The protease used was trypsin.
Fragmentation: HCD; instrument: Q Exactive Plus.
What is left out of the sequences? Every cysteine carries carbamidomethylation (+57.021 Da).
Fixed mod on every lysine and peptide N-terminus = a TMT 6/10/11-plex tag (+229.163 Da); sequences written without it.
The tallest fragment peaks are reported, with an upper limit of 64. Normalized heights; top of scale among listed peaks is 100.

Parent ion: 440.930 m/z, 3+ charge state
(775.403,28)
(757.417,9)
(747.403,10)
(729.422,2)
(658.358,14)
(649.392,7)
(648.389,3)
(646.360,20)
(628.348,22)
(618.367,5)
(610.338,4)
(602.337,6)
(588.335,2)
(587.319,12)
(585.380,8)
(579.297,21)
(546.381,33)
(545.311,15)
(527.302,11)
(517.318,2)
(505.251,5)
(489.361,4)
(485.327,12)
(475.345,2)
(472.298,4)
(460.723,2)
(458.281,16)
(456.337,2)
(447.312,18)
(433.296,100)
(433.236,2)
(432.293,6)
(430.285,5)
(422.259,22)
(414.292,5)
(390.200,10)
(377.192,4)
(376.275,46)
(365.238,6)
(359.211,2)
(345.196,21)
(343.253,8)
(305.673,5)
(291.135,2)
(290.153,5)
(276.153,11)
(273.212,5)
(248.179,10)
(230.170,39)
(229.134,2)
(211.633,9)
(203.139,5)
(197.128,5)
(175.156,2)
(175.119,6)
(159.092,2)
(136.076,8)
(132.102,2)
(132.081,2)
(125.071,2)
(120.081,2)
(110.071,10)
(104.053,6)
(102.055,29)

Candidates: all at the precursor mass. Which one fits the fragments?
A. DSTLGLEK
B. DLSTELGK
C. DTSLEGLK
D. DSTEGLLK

Answer: B (DLSTELGK).

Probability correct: 99%
Ions assigned: [(433.296, "y2"), (376.275, "y1"), (230.170, "intact tag"), (546.381, "y3"), (102.055, "imm. E"), (775.403, "b5"), (628.348, "b4-H2O"), (345.196, "b1"), (646.360, "b4"), (458.281, "b2"), (545.311, "b3"), (527.302, "b3-H2O"), (747.403, "a5"), (618.367, "a4"), (430.285, "a2"), (517.318, "a3")]